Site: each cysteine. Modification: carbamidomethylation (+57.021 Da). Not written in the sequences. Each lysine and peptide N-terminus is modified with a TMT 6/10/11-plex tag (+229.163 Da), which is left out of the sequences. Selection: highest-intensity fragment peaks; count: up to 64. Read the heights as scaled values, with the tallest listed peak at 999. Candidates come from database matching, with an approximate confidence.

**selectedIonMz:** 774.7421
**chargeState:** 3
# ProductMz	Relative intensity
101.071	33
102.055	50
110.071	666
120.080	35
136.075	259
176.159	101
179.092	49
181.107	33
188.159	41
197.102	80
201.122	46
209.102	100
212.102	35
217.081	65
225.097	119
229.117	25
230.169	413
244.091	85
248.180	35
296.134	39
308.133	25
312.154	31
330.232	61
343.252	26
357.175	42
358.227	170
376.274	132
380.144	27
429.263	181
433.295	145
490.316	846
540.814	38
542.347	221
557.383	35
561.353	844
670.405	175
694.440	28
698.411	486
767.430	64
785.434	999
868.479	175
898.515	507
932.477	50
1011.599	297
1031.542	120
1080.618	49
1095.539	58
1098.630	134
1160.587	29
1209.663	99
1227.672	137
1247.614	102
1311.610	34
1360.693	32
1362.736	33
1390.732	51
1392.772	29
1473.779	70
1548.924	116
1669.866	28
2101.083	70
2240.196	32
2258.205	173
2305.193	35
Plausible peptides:
  QALQDLLSEYM[Oxidation]SHAGGK, confident, 98%
Explained intensity: 89%
Bond coverage: 15 of 16
Protein: Catenin alpha (NEMVEDRAFT_v1g82641, A7RIF5)
Neutral mass: 2321.204 Da
Stretches of unproven order: M11-S12
Labelled peaks: 376.274 y1, 433.295 y2, 490.316 y3, 561.353 y4, 698.411 y5, 932.477 y7, 1095.539 y8, 1311.610 y10, 358.227 b1, 429.263 b2, 542.347 b3, 670.405 b4, 785.434 b5, 898.515 b6, 1011.599 b7, 1098.630 b8, 1227.672 b9, 1390.732 b10, 868.479 y7-CH4SO, 1031.542 y8-CH4SO, 1160.587 y9-CH4SO, 1247.614 y10-CH4SO, 1360.693 y11-CH4SO, 1473.779 y12-CH4SO, 1080.618 b8-H2O, 1209.663 b9-H2O, 330.232 a1, 1362.736 a10, 181.107 int(HA-CO), 197.102 int(SH-CO), 201.122 int(LS), 209.102 int(HA), 217.081 int(SE), 225.097 int(SH), 229.117 int(DL), 244.091 int(QD), 296.134 int(SHA), 357.175 int(LQD), 380.144 int(SEY), 101.071 immonium Q, 102.055 immonium E, 110.071 immonium H, 136.075 immonium Y, 230.169 whole tag

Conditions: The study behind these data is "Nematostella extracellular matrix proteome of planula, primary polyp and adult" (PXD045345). The sample under study is from Nematostella vectensis. Conditions of this sample: material: decellularized mesoglea (extracellular matrix). Digestion: trypsin. Instrument used: Q Exactive.